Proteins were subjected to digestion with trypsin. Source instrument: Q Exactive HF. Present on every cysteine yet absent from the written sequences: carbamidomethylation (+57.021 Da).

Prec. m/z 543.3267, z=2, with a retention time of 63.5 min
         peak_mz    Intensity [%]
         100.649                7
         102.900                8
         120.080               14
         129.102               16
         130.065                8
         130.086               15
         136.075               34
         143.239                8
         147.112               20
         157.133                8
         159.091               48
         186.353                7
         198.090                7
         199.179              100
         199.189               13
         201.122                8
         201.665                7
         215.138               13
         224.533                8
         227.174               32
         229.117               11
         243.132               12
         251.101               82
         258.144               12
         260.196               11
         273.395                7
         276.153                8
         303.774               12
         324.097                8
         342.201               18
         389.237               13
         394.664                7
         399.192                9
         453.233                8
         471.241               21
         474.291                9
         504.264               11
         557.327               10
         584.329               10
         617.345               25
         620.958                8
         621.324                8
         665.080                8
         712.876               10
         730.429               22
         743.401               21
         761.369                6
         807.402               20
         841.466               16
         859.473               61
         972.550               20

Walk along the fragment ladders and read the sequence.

Precursor neutral mass is 1084.639 Da (m/z 543.3267, charge state 2+).

The y series is read from the C-terminus and starts from water plus a proton (19.018):
y1 147.112: +128.094 = K
y2 276.153: +129.041 = E
y3 389.237: +113.084 = L/I
y4 504.264: +115.027 = D
y5 617.345: +113.081 = L/I
y6 730.429: +113.084 = L/I
y7 859.473: +129.044 = E
y8 972.550: +113.077 = L/I
From the end of the y ladder to the whole peptide (MH+): 113.10 = L/I

The peptide LLEILDLEK is the match, with a theoretical mass of 1084.638 Da. The mass differences alone cannot distinguish L from I.

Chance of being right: 99%
Marked peaks: 129.102 y1-H2O | 130.086 y1-NH3 | 147.112 y1 | 199.179 a2 | 201.122 internal LD-CO | 215.138 internal LE-CO | 227.174 b2 | 229.117 internal LD | 243.132 internal LE | 258.144 y2-H2O | 276.153 y2 | 342.201 internal ILD | 389.237 y3 | 471.241 internal EILD | 504.264 y4 | 617.345 y5 | 730.429 y6 | 841.466 y7-H2O | 859.473 y7 | 972.550 y8